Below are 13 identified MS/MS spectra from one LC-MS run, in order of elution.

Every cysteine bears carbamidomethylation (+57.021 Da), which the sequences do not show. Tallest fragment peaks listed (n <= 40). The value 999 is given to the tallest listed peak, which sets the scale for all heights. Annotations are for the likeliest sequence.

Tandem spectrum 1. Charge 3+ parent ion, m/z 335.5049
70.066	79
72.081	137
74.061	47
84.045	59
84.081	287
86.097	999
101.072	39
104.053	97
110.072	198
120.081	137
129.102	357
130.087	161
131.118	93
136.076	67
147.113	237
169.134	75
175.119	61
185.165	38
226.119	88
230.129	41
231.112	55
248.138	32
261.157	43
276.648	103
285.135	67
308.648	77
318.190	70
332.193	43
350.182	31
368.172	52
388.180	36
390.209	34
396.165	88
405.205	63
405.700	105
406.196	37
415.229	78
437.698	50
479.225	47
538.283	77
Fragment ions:
y1 147.113
y1 2+ 74.061
y2 261.157
y3 332.193
y4 479.225
y5 2+ 308.648
y1-H2O 129.102
y1-NH3 130.087
y4-CH4SO 415.229
y5-CH4SO 2+ 276.648
y7-NH3 2+ 437.698
internal FH 285.135
Q-NH3 immonium 84.045
K-NH3 immonium 84.081
L/I immonium 86.097
Q immonium 101.072
M immonium 104.053
H immonium 110.072
F immonium 120.081
First choice: LQFHM(ox)ANK
ID confidence: 0.99
Competing matches: none close
Elemental formula: C44H69N13O12S; Monoisotopic mass: 1003.4909 Da; Precursor error: +1.9 ppm; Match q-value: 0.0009; Residues whose order the peaks leave open: L1-F3

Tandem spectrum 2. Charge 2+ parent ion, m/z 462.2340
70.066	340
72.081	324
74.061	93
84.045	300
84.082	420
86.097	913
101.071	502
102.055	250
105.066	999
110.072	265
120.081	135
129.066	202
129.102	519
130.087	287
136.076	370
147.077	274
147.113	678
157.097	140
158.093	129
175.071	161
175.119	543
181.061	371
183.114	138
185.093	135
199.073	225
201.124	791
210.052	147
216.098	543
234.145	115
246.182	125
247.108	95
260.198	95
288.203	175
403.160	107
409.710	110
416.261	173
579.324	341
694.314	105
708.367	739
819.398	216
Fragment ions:
y1 175.119
y2 288.203
y3 416.261
y4 579.324
y5 708.367
b2 216.098
y1-NH3 158.093
y6-NH3 819.398
y6-H2O 2+ 409.710
b2-NH3 199.073
E-H2O immonium 84.045
L/I immonium 86.097
Q immonium 101.071
E immonium 102.055
Y immonium 136.076
First choice: SQEYQIR
ID confidence: 0.99
Competing matches: none close
Elemental formula: C39H62N12O14; Monoisotopic mass: 922.4508 Da; Precursor error: +2.8 ppm; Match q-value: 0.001; Residues whose order the peaks leave open: S1-Q2

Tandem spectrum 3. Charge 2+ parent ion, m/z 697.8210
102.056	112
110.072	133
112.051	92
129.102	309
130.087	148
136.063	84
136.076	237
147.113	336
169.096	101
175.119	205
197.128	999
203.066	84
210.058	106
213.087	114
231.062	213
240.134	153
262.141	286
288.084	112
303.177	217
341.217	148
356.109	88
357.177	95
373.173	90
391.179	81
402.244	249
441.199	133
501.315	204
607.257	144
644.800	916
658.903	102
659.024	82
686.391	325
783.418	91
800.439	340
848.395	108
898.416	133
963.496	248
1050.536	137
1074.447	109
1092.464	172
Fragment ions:
y1 175.119
y2 303.177
y3 402.244
y4 501.315
y6 686.391
y7 800.439
y8 963.496
y9 1050.536
b2 231.062
b3 288.084
b11 1092.464
y7-NH3 783.418
b11-H2O 1074.447
a2 203.066
Y immonium 136.076
First choice: DDGGSYNGQVVQR
ID confidence: 0.99
Competing matches: none close
Elemental formula: C56H87N19O23; Monoisotopic mass: 1393.6222 Da; Precursor error: +3.7 ppm; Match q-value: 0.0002; Residues whose order the peaks leave open: G8-Q9

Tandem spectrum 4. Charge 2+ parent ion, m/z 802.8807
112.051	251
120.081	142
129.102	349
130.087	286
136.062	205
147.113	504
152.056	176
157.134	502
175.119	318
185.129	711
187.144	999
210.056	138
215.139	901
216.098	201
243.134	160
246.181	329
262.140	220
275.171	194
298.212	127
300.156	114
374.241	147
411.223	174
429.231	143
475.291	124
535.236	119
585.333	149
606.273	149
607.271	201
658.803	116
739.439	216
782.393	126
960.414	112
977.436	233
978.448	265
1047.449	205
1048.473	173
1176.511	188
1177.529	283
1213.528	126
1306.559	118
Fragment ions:
y1 147.113
y2 246.181
y8 960.414
y9 1047.449
b2 215.139
b7 782.393
y1-H2O 129.102
y1-NH3 130.087
y11-CH4SO 1213.528
a2 187.144
First choice: TILTESHEAM(ox)DDVK
ID confidence: 0.90
Competing matches: none close
Elemental formula: C66H109N17O27S; Monoisotopic mass: 1603.7400 Da; Precursor error: +4.3 ppm; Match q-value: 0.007; Residues whose order the peaks leave open: T1-I2, L3-E5, E8-D12

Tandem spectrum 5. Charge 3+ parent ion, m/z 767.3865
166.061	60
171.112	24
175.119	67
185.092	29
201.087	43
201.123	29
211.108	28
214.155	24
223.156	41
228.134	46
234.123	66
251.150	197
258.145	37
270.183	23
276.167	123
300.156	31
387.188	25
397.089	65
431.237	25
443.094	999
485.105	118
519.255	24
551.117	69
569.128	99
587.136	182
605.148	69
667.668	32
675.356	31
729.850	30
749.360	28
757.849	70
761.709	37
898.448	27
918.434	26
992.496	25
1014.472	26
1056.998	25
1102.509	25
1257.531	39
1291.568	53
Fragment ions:
y1 175.119
y6 675.356
y8 918.434
y17 3+ 667.668
b2 171.112
b3 300.156
b16 2+ 898.448
y17-NH3 2+ 992.496
y18-NH3 2+ 1056.998
precursor-NH3 3+ 761.709
First choice: AVEAEREQLREANEGLMQAR
ID confidence: 0.90
Competing matches: none close
Elemental formula: C93H158N32O34S; Monoisotopic mass: 2299.1339 Da; Precursor error: +1.6 ppm; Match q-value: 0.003; Residues whose order the peaks leave open: A1-V2, A4-A12, N13-E14, G15-L16, M17-A19

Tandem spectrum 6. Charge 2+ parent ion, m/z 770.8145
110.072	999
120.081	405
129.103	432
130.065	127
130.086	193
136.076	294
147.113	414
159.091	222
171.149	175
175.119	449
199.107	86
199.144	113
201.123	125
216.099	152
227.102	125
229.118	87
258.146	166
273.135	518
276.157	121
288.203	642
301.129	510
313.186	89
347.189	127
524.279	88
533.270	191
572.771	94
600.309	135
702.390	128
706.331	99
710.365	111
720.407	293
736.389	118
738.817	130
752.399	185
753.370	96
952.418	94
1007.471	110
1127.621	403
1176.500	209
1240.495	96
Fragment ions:
y1 147.113
y2 276.157
y3 347.189
y4 533.270
y10 1240.495
b2 301.129
y1-H2O 129.103
y1-NH3 130.086
y2-H2O 258.146
y10-CH4SO 1176.500
a2 273.135
precursor-CH4SO 2+ 738.817
H immonium 110.072
Y immonium 136.076
W immonium 159.091
First choice: HYGWSM(ox)DDWAEK
ID confidence: 0.90
Competing matches: none close
Elemental formula: C69H89N17O22S; Monoisotopic mass: 1539.6089 Da; Precursor error: +3.6 ppm; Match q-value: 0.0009; Residues whose order the peaks leave open: H1-Y2, G3-D8

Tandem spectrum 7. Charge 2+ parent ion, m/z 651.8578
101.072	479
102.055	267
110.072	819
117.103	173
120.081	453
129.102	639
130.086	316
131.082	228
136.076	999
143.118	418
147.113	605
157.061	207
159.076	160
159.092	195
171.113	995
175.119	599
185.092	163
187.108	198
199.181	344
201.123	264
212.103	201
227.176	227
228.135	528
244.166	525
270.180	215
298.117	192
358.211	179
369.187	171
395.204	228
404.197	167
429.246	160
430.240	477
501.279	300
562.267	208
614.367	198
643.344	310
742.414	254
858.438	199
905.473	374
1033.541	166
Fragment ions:
y1 147.113
y2 244.166
y3 358.211
y4 429.246
y6 643.344
y7 742.414
y8 905.473
y9 1033.541
b2 171.113
b3 270.180
y1-H2O 129.102
y1-NH3 130.086
a2 143.118
Q immonium 101.072
Y immonium 136.076
First choice: VAVQYVDVANPK
ID confidence: 0.99
Competing matches: none close
Elemental formula: C59H95N15O18; Monoisotopic mass: 1301.6980 Da; Precursor error: +2.4 ppm; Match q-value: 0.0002; Residues whose order the peaks leave open: V1-A2, D7-V8

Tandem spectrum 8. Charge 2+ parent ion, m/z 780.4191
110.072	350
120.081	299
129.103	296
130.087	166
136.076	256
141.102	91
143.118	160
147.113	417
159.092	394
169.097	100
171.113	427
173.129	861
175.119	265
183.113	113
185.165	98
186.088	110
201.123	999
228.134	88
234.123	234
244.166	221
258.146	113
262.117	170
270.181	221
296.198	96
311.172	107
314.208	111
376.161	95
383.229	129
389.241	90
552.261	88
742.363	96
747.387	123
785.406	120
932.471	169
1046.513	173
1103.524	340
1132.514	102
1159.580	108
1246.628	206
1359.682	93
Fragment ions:
y1 147.113
y3 389.241
y6 747.387
y8 932.471
y9 1046.513
y11 1246.628
b2 201.123
b3 314.208
y1-H2O 129.103
y1-NH3 130.087
y2-H2O 258.146
b2-H2O 183.113
b3-H2O 296.198
b4-H2O 383.229
a2 173.129
internal GQ 186.088
internal LN 228.134
First choice: TVISLNGQTQELEK
ID confidence: 0.99
Competing matches: none close
Elemental formula: C66H114N18O25; Monoisotopic mass: 1558.8203 Da; Precursor error: +2.2 ppm; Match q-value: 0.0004; Residues whose order the peaks leave open: T1-V2, S4-L5, G7-Q8, T9-E11, L12-E13

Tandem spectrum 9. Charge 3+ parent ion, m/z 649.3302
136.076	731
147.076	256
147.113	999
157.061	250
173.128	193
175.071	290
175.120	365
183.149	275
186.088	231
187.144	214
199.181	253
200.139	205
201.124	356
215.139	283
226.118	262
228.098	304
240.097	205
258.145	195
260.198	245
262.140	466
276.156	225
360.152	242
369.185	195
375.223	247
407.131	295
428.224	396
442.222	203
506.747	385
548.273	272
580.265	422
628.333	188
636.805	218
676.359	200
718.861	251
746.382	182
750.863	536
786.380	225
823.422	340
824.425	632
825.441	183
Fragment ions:
y1 147.113
y2 262.140
y3 375.223
b2 201.124
b6 746.382
b7 2+ 442.222
b8 2+ 506.747
b9 2+ 580.265
b10 2+ 636.805
b12 2+ 750.863
b13 2+ 786.380
a2 173.128
Y immonium 136.076
First choice: ISERPYHEM(ox)LLDAIDK
ID confidence: 0.99
Competing matches: none close
Elemental formula: C85H136N22O28S; Monoisotopic mass: 1944.9615 Da; Precursor error: +3.7 ppm; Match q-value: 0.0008; Residues whose order the peaks leave open: I1-S2, E3-Y6, L11-D12

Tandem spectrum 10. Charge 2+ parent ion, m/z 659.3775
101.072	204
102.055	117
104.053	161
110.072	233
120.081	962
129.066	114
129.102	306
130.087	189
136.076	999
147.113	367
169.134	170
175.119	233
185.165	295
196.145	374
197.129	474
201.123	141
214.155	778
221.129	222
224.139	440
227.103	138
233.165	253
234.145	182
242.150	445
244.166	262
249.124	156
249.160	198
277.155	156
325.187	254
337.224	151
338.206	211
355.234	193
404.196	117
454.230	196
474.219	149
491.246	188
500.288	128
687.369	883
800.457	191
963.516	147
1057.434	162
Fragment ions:
y1 147.113
y2 234.145
y4 491.246
y6 687.369
y7 800.457
y8 963.516
b2 242.150
b3 355.234
y1-H2O 129.102
y1-NH3 130.087
y4-NH3 474.219
b2-H2O 224.139
b3-H2O 337.224
b3-NH3 338.206
b4-H2O 500.288
a1 101.072
a2 214.155
internal PV-CO 169.134
internal PV 197.129
internal IY-CO 249.160
internal IY 277.155
internal PVQ 325.187
internal PVQE 454.230
E immonium 102.055
Y immonium 136.076
First choice: QLIYLPVQESK
ID confidence: 0.99
Competing matches: none close
Elemental formula: C61H100N14O18; Monoisotopic mass: 1316.7340 Da; Precursor error: +4.9 ppm; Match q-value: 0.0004; Residues whose order the peaks leave open: Q1-L2, P6-V7, Q8-E9

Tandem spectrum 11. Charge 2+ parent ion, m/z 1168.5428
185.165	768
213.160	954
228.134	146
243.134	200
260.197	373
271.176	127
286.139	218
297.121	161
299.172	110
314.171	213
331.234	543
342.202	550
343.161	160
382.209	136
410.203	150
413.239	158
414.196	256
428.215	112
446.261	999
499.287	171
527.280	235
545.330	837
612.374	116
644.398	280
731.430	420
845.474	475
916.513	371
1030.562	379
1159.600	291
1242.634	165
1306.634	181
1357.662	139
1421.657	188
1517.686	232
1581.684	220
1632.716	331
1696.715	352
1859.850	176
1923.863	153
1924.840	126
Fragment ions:
y2 260.197
y3 331.234
y4 446.261
y5 545.330
y6 644.398
y7 731.430
y8 845.474
y9 916.513
y10 1030.562
y11 1159.600
y12 1306.634
y13 1421.657
y14 1581.684
y15 1696.715
b2 213.160
b3 342.202
b4 413.239
b6 527.280
y12-CH4SO 1242.634
y13-CH4SO 1357.662
y14-CH4SO 1517.686
y15-CH4SO 1632.716
y18-CH4SO 1859.850
a2 185.165
a6 499.287
internal GGL 228.134
internal LE 243.134
internal GLD 286.139
internal AGGL 299.172
internal LEA 314.171
internal GGLD 343.161
First choice: VLEAGGLDCDM(ox)ENANSVVDALK
ID confidence: 0.99
Competing matches: none close
Elemental formula: C95H158N26O38S2; Monoisotopic mass: 2335.0672 Da; Precursor error: +1.7 ppm; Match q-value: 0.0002; Residues whose order the peaks leave open: V1-L2, L21-K22

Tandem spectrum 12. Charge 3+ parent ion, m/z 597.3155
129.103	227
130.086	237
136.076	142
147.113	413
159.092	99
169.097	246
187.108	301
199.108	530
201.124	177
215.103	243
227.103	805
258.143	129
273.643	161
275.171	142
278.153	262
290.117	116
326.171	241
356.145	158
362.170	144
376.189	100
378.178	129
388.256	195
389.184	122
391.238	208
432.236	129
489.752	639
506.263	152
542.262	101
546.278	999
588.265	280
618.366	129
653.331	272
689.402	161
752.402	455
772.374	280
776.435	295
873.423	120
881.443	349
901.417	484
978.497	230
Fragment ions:
y1 147.113
y2 275.171
y3 388.256
y5 618.366
y6 689.402
y7 776.435
b3 432.236
b4 546.278
b4 2+ 273.643
b6 772.374
b7 901.417
y1-H2O 129.103
y1-NH3 130.086
y2-NH3 258.143
b6-NH3 2+ 378.178
b9-H2O 2+ 542.262
a7 873.423
internal SAM 290.117
internal PEE 356.145
internal SAMV 389.184
First choice: RQFNPEEISAMVLQK
ID confidence: 0.99
Competing matches: none close
Elemental formula: C78H128N22O24S; Monoisotopic mass: 1788.9193 Da; Precursor error: +3.0 ppm; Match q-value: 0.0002; Residues whose order the peaks leave open: R1-F3, P5-E6, M11-V12
Probable second peptide in the scan: VDPEVFDIMK (2+, m/z 596.80): b2 215.103, y2 278.153, y3 391.238, y4 506.263, y5 653.331, y6 752.402, y7 881.443, y8 978.497

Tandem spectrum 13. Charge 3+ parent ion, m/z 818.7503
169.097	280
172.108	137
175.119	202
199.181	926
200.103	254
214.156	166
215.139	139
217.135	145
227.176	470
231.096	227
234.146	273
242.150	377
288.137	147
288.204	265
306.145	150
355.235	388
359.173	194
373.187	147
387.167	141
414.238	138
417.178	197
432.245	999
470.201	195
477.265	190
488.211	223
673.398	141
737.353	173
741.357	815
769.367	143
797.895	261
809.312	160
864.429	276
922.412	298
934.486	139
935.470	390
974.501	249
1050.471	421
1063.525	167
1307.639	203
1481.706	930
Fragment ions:
y2 234.146
y4 432.245
y8 974.501
y13 1481.706
y13 2+ 741.357
y14 2+ 797.895
b2 227.176
b3 355.235
y4-H2O 414.238
a2 199.181
internal QA-CO 172.108
internal QA 200.103
internal LQ-CO 214.156
internal LQ 242.150
internal GFT-H2O 288.137
internal GFT 306.145
First choice: LLQAGFTELPESGHWDIQPTSK
ID confidence: 0.90
Competing matches: none close
Elemental formula: C111H168N28O35; Monoisotopic mass: 2453.2227 Da; Precursor error: +2.6 ppm; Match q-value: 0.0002; Residues whose order the peaks leave open: A4-E8, P10-H14, W15-Q18, P19-T20, S21-K22

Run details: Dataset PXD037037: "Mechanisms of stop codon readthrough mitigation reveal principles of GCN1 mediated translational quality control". Species in the dataset: Caenorhabditis elegans and Homo sapiens. Protein digestion was performed with trypsin. Fragmentation was carried out by HCD, with Q Exactive HF as the instrument.